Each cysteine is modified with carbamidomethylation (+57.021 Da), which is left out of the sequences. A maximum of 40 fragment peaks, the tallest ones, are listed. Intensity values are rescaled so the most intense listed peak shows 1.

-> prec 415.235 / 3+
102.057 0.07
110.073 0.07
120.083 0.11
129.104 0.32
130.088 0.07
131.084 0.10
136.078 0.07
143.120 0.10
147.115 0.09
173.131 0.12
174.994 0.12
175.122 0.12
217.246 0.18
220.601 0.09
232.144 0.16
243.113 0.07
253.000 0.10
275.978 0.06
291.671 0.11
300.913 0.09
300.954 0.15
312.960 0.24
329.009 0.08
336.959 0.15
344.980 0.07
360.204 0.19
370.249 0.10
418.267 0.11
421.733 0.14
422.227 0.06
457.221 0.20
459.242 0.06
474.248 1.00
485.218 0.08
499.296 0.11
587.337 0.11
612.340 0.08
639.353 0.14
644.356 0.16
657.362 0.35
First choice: KVAAETGINQGR
Confidence: 99%
Mods: none
Monoisotopic mass: 1242.6680 Da
Bonds covered: 8 of 11
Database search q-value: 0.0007
Taxon: Carnobacterium maltaromaticum
Peak assignments:
| m/z | ion |
|---|---|
| 102.057 | Imm-E |
| 175.122 | y1 |
| 232.144 | y2 |
| 243.113 | internal-NQ |
| 291.671 | b6-H2O++ |
| 360.204 | y3 |
| 370.249 | b4 |
| 457.221 | y4-NH3 |
| 474.248 | y4 |
| 499.296 | b5 |
| 587.337 | y5 |
| 639.353 | b7-H2O |
| 644.356 | y6 |
| 657.362 | b7 |

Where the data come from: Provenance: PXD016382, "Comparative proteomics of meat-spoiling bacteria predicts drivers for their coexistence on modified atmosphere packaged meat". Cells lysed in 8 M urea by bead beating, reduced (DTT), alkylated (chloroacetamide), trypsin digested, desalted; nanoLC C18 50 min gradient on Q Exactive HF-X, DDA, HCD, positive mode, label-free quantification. Sample details: material: bacterial cells; medium: meat simulation medium; time: exponential growth phase. Proteolysis was carried out with trypsin. Setup: Q Exactive HF-X, HCD.